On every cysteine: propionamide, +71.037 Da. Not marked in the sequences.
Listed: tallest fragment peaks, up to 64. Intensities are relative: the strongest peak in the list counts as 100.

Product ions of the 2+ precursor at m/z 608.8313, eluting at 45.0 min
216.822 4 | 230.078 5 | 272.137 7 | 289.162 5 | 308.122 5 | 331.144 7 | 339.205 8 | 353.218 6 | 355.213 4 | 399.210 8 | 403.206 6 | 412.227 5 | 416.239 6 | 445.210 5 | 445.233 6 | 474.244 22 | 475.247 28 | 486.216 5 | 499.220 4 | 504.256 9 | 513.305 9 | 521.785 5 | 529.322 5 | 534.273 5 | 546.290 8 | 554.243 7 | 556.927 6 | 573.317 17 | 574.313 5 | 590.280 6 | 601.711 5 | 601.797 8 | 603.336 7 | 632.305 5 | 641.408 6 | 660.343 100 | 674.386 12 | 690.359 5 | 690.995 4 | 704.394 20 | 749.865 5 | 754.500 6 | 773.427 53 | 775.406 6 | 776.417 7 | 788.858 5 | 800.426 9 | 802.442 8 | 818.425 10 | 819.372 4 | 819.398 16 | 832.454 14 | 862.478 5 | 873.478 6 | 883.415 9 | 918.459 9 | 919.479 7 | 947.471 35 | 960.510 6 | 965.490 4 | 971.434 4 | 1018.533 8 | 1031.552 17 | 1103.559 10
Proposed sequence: IGVCISVANNR (confidence 50%); LGVCISVANNR (confidence 50%)
Interpreted peaks (first sequence): y_2 +NR = 289.162; y_3 +N = 403.206; y_4 +A = 474.244; y_5 +V = 573.317; y_6 +S = 660.343; y_7 +I = 773.427; y_8 +C = 947.471; y_10 +GV = 1103.559; y_2-17 = 272.137; int. GVC = 331.144

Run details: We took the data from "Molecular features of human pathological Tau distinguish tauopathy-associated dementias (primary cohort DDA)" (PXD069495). Sample species: Homo sapiens. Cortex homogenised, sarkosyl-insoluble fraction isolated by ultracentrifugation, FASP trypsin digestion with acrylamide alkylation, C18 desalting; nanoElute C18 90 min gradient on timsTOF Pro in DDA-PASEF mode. Experimental condition: material: cerebral cortex; clinical group: chronic traumatic encephalopathy; extract: sarkosyl-insoluble fraction. Proteins were proteolysed with trypsin. Instrument | timsTOF Pro.